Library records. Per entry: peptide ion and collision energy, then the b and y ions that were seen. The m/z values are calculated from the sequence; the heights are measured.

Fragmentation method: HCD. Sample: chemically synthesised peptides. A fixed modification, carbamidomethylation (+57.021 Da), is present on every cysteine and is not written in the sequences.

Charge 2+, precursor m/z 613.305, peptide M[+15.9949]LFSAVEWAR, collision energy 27
[175.119,50] y1
[246.156,50] y2
[261.127,510] b2
[408.195,500] b3
[432.235,130] y3
[483.246,20] y8 2+
[495.227,40] b4
[561.278,220] y4
[566.264,30] b5
[660.346,270] y5
[665.333,20] b6
[731.383,280] y6
[794.375,10] b7
[818.416,880] y7
[965.484,1000] y8
[1078.568,70] y9

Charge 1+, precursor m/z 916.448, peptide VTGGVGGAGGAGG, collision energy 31
[315.166,670] b4
[318.141,220] y5
[389.178,330] y6
[414.235,190] b5
[446.199,290] y7
[503.221,1000] y8
[528.278,160] b7
[599.315,470] b8
[656.336,180] b9
[713.358,180] b10
[716.332,320] y11
[784.395,340] b11
[841.416,140] b12

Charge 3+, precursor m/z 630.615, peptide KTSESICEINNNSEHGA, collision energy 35
[147.076,60] y2
[230.150,60] b2
[284.135,1000] y3
[317.182,30] b3
[323.674,30] b6 2+
[403.689,50] b7 2+
[413.178,150] y4
[421.673,20] y8 2+
[446.225,140] b4
[500.210,360] y5
[533.257,450] b5
[614.253,330] y6
[646.341,840] b6
[728.296,360] y7
[806.371,330] b7
[842.339,840] y8
[935.414,810] b8
[955.423,150] y9
[1048.498,90] b9
[1084.465,80] y10

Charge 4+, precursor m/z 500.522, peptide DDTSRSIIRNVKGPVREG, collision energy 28
[279.156,500] y5 2+
[307.666,750] y6 2+
[460.251,250] y4
[481.595,250] b13 3+
[557.304,500] y5
[590.343,750] y16 3+
[614.326,1000] y6
[629.331,500] b11 2+
[693.378,1000] b12 2+

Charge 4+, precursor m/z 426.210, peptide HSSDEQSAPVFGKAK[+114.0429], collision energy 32
[131.081,80] y1 2+
[225.098,280] b2
[261.156,110] y1
[278.604,50] b5 2+
[312.130,60] b3
[332.193,220] y2
[427.157,680] b4
[430.753,280] y7 2+
[460.288,260] y3
[517.309,350] y4
[556.200,480] b5
[664.378,1000] y5
[684.258,170] b6
[763.446,230] y6
[771.290,40] b7
[860.499,80] y7

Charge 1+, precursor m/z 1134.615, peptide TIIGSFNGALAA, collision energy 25
[619.345,275] b6
[663.346,235] y7
[807.400,449] y9
[861.446,816] b9
[920.484,408] y10
[974.531,1000] b10
[1045.568,806] b11

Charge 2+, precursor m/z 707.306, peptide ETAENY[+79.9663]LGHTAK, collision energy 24
[147.113,150] y1
[218.150,150] y2
[231.098,130] b2
[302.135,130] b3
[319.198,210] y3
[431.177,100] b4
[456.257,90] y4
[492.221,120] y8 2+
[513.278,340] y5
[545.220,20] b5
[556.742,210] y9 2+
[592.261,1000] y10 2+
[626.362,410] y6
[634.253,20] b11 2+
[642.785,280] y11 2+
[788.250,100] b6
[869.392,280] y7
[901.334,60] b7
[983.435,620] y8
[1095.414,120] b9
[1112.477,230] y9
[1183.514,270] y10
[1196.462,30] b10
[1267.499,70] b11

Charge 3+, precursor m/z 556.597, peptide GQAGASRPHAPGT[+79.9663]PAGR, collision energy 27
[186.087,470] b2
[257.124,130] b3
[368.163,240] y7 2+
[400.230,450] y4
[403.681,40] y8 2+
[431.718,70] b9 2+
[467.236,200] b10 2+
[628.316,30] b7
[642.304,110] y12 2+
[677.822,80] y13 2+
[706.333,560] y14 2+
[735.319,180] y7
[741.852,1000] y15 2+
[806.356,20] y8
[862.428,50] b9
[933.465,130] b10
[1040.467,20] y10

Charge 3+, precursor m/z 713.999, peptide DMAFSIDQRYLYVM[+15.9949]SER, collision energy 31
[175.119,90] y1
[247.075,900] b2
[318.112,480] b3
[391.194,30] y3
[400.684,20] y6 2+
[465.180,50] b4
[538.229,60] y4
[616.808,30] y9 2+
[637.297,90] y5
[680.838,530] y10 2+
[738.351,220] y11 2+
[794.893,200] y12 2+
[800.361,130] y6
[838.409,1000] y13 2+
[911.943,930] y14 2+
[913.445,40] y7
[947.462,840] y15 2+
[1076.508,50] y8

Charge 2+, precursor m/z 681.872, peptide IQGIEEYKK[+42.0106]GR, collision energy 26
[175.119,70] y1
[232.140,80] y2
[242.150,420] b2
[299.171,280] b3
[402.246,160] y3
[412.255,100] b4
[476.248,20] y7 2+
[530.341,120] y4
[532.790,50] y8 2+
[541.298,20] b5
[561.301,630] y9 2+
[625.330,550] y10 2+
[670.341,20] b6
[693.404,200] y5
[822.447,190] y6
[833.404,20] b7
[951.489,550] y7
[1064.573,80] y8
[1121.595,1000] y9